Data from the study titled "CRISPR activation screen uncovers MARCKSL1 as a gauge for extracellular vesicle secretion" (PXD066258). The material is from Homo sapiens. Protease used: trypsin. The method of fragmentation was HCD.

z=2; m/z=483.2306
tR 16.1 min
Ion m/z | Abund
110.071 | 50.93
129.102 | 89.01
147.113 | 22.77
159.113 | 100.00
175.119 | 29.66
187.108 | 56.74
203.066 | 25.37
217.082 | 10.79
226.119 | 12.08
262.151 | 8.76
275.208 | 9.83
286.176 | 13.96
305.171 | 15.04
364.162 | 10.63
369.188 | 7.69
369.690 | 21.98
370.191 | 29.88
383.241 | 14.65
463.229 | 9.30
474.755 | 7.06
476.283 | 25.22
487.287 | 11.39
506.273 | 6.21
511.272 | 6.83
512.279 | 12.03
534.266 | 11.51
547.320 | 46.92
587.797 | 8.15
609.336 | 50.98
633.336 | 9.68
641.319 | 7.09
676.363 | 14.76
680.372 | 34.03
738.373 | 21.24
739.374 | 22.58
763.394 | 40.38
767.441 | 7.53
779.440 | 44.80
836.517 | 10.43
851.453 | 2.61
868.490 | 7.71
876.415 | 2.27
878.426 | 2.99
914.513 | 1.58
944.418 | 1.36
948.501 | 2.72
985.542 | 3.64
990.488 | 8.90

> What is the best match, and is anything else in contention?
SDSEATISR
Probability: 0.99

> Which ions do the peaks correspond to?
547.320 y5, 763.394 y7, 175.119 y1, 203.066 b2, 476.283 y4, 676.363 y6, 262.151 y2, 878.426 y8

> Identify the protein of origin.
Centrosomal protein of 170 kDa (CEP170, Q5SW79), residues 1165 to 1173.

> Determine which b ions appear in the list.
b2.